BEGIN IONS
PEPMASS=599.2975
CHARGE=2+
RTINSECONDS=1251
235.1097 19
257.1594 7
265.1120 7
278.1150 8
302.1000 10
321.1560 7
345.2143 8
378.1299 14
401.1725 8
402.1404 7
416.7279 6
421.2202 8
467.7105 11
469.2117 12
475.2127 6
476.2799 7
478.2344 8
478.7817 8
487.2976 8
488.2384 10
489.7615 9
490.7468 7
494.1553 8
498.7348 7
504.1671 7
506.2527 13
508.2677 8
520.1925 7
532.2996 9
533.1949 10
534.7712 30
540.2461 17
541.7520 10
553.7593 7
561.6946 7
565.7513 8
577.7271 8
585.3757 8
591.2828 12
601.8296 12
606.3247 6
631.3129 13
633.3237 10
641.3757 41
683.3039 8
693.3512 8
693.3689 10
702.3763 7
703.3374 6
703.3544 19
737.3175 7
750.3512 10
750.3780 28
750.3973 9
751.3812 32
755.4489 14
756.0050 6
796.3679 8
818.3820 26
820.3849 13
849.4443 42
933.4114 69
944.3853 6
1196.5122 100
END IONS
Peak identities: 606.32 [y5]; 693.35 [y6]; 750.38 [y7]; 849.44 [y8]; 278.12 [b3]
Candidate: YGGAVGSTFNPK (0.90)
Modifications: none | Elemental formula: C54H80N14O17 | Monoisotopic mass: 1196.5826 Da | Intensity explained: 11% | Bonds covered: 5 of 11 | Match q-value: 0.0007 | Protein match: TonB-dependent outer membrane receptor (CCNA_03298, A0A0H3CEI9) | Location: 782-793 | Taxon: Caulobacter vibrioides | Observed mass: 1196.580 Da

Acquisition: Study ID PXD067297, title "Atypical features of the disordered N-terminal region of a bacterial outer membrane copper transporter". In terms of species, the sample is from Caulobacter vibrioides NA1000. Sample details: strain: NA1000; medium: PYE. Digestion was done with trypsin. Acquired on timsTOF Pro.